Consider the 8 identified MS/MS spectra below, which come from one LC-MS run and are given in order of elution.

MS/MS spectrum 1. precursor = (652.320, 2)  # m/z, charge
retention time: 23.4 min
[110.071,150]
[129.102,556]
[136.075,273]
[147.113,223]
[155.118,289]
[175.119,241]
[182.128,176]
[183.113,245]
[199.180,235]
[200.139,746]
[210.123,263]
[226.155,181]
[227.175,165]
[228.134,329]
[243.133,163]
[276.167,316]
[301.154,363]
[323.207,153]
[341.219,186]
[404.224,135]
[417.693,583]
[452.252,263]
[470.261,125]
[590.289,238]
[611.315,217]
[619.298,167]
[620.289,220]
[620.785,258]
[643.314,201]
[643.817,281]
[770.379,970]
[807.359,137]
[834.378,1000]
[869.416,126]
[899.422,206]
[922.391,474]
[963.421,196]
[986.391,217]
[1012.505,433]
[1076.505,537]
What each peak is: y1 (175.12); y2 (276.17); y3 (404.22); y5 (590.29); y7 (834.38); y7++ (417.69); y8 (963.42); y9 (1076.51); b2 (228.13); b3 (341.22); b4 (470.26); y7-CH4SO (770.38); y8-CH4SO (899.42); y9-CH4SO (1012.51); b2-H2O (210.12); b3-H2O (323.21); b4-H2O (452.25); a2 (200.14); precursor-H2O++ (643.31); int. LE (243.13); precursor-H2O++ iso1 (643.82)
Top candidate: QVLEPM(ox)GEQTR
How sure: confident
Other candidates: none close

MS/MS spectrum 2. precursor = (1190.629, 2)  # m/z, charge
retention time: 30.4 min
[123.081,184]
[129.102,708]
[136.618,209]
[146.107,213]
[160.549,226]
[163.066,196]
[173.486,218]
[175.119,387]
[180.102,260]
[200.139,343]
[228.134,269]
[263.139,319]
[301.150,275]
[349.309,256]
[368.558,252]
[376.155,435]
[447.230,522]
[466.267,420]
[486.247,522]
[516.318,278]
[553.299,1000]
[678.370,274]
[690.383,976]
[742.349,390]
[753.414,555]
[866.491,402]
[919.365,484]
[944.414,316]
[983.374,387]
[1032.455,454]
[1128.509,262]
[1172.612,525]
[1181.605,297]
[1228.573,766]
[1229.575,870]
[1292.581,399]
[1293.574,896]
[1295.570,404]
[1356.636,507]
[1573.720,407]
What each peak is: y4 (466.27); y5 (553.30); y7 (753.41); y8 (866.49); b2 (263.14); b6 (742.35); b8 (944.41); y1-H2O (129.10)
Top candidate: VYNHDLSDSKNKIITVSVGYK
How sure: fairly confident
Other candidates: none close

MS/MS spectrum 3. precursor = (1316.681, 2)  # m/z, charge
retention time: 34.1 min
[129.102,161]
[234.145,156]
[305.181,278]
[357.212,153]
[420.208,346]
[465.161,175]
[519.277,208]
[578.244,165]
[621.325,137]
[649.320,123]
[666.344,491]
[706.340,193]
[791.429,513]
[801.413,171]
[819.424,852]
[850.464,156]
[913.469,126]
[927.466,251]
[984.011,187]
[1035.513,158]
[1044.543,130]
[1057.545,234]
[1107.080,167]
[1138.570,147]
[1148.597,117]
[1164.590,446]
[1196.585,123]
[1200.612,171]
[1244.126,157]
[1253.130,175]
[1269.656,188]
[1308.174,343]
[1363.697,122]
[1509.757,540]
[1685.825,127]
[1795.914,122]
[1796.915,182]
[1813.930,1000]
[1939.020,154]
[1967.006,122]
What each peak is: y2 (234.15); y3 (305.18); y4 (420.21); y5 (519.28); y6 (666.34); y8 (850.46); y10 (1044.54); y13 (1269.66); y17 (1813.93); y21++ (1138.57); b3 (357.21); b5 (649.32); b6 (706.34); b7 (819.42); b11 (1363.70); b17++ (927.47); b18 (1967.01); b18++ (984.01); b19++ (1057.55); b20++ (1107.08); b21++ (1164.59); y1-H2O (129.10); y17-H2O (1795.91); y17-NH3 (1796.92); y23-NH3++ (1244.13); b7-H2O (801.41); a5 (621.33); a7 (791.43); a18 (1939.02); precursor-NH3++ (1308.17); int. DEYG (465.16)
Top candidate: KLDEYGIPYQRPAGGHAIFVDASK
How sure: confident
Other candidates: none close

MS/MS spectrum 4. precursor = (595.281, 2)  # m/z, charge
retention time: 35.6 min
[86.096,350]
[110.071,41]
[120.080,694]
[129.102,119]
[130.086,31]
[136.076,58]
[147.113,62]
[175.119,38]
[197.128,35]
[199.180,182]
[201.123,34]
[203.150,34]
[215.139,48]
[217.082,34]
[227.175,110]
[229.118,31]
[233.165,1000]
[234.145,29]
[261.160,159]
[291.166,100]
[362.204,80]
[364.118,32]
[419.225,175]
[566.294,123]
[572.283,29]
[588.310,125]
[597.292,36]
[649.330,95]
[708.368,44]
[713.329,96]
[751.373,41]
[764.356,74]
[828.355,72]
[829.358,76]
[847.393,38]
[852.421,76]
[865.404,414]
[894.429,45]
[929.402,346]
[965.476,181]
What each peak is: y1 (147.11); y2 (234.15); y3 (291.17); y5 (419.23); y6 (566.29); y7 (713.33); y9 (929.40); b2 (261.16); b3 (362.20); b7 (828.36); y1-H2O (129.10); y1-NH3 (130.09); y7-CH4SO (649.33); y8-CH4SO (764.36); y9-CH4SO (865.40); a2 (233.17); int. IT-H2O (197.13); int. IT (215.14); int. TD (217.08); int. TDM(ox) (364.12); immonium L/I (86.10); immonium F (120.08); b7 iso1 (829.36)
Top candidate: FITDM(ox)FGAGSK
How sure: confident
Other candidates: none close

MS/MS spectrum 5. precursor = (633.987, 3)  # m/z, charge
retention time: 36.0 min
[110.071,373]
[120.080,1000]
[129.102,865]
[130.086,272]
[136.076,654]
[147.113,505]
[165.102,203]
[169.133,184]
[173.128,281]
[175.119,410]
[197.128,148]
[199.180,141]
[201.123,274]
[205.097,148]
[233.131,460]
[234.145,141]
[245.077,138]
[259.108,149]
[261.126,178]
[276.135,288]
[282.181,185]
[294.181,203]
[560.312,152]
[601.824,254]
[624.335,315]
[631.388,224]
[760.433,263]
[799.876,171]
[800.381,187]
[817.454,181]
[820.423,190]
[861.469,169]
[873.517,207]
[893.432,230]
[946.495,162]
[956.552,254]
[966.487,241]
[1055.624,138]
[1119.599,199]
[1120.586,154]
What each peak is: y1 (175.12); y5 (631.39); y6 (760.43); y7 (873.52); y9++ (560.31); y13++ (820.42); b2 (261.13); y8-CH4SO (956.55); y9-CH4SO (1055.62); b2-CH4SO (197.13); a2 (233.13); immonium Y (136.08)
Top candidate: M(ox)LDEYLVM(ox)LEEAKKR
How sure: fairly confident
Other candidates: none close
Species: Prevotella intermedia

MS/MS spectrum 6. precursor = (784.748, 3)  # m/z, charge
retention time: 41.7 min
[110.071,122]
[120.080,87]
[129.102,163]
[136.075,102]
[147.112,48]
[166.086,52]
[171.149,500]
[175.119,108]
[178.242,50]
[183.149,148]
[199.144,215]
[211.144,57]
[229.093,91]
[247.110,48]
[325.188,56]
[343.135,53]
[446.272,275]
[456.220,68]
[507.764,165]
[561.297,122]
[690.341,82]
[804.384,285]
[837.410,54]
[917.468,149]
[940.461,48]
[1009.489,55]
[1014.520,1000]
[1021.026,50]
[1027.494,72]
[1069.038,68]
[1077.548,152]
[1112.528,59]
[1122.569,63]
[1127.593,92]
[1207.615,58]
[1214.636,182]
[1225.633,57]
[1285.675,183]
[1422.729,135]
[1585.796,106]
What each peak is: y1 (175.12); y4 (446.27); y5 (561.30); y6 (690.34); y7 (804.38); y8 (917.47); y9 (1014.52); y9++ (507.76); y11 (1214.64); y12 (1285.68); y13 (1422.73); y14 (1585.80); y19++ (1077.55); b2 (199.14); b11 (1225.63); y19-NH3++ (1069.04); b11-H2O (1207.62); a2 (171.15); int. IP-CO (183.15); int. IP (211.14); int. NN (229.09); int. PLN (325.19); int. NNN (343.14); int. NNNL (456.22); immonium H (110.07); immonium Y (136.08)
Top candidate: VVNNNLLYHASIPLNEDGTLR
How sure: confident
Other candidates: none close
Species: Prevotella intermedia

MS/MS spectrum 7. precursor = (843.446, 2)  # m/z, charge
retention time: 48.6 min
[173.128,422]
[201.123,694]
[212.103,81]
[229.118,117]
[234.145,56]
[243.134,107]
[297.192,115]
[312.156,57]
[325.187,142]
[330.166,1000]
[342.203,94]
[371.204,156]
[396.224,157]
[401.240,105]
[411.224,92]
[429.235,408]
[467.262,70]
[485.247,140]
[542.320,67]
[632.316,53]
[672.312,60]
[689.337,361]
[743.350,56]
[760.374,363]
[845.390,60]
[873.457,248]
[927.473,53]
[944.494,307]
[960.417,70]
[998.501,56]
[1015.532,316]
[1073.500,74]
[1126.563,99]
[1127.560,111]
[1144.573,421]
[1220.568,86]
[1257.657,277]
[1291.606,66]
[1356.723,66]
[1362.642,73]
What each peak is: y2 (234.15); y3 (371.20); y4 (485.25); y5 (632.32); y6 (689.34); y7 (760.37); y8 (873.46); y9 (944.49); y10 (1015.53); y11 (1144.57); y12 (1257.66); y13 (1356.72); b2 (201.12); b3 (330.17); b4 (429.24); b5 (542.32); y6-NH3 (672.31); y7-NH3 (743.35); y9-NH3 (927.47); y10-NH3 (998.50); y11-H2O (1126.56); b3-H2O (312.16); b4-H2O (411.22); a2 (173.13); a4 (401.24); int. EV (229.12); int. LE (243.13); int. LEV (342.20); y11-H2O iso1 (1127.56)
Top candidate: SLEVIEAALAGFNHSK
How sure: confident
Other candidates: none close
Species: Prevotella intermedia

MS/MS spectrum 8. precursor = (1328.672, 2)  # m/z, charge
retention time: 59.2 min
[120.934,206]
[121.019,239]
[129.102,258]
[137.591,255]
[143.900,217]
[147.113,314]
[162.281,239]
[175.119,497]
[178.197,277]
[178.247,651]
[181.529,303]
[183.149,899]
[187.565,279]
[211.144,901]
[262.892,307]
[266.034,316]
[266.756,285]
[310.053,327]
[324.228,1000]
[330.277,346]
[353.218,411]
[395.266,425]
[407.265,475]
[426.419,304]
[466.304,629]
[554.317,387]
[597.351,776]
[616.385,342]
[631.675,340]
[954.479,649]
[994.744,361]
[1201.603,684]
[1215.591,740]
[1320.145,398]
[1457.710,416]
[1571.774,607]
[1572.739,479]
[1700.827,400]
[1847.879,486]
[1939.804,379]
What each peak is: y1 (175.12); y4 (597.35); y7 (954.48); y9 (1215.59); y11 (1457.71); y12 (1571.77); y13 (1700.83); y14 (1847.88); b4 (353.22); b5 (466.30); precursor-NH3++ (1320.15); int. IPL (324.23); int. AIPL (395.27); int. PLLTE (554.32)
Top candidate: AAIPLLTEFENEINFNQDFFKR
How sure: fairly confident
Other candidates: none close

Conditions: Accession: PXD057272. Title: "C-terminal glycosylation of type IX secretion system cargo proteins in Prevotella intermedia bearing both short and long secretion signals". Origin (species): Prevotella intermedia ATCC 25611 = DSM 20706. Sample conditions: strain: ATCC 25611; medium: brain-heart infusion and tryptic soy broth with hemin, vitamin K and cysteine; time: 24 h growth. Digestion protease: trypsin. Instrument of acquisition: Orbitrap Fusion Lumos.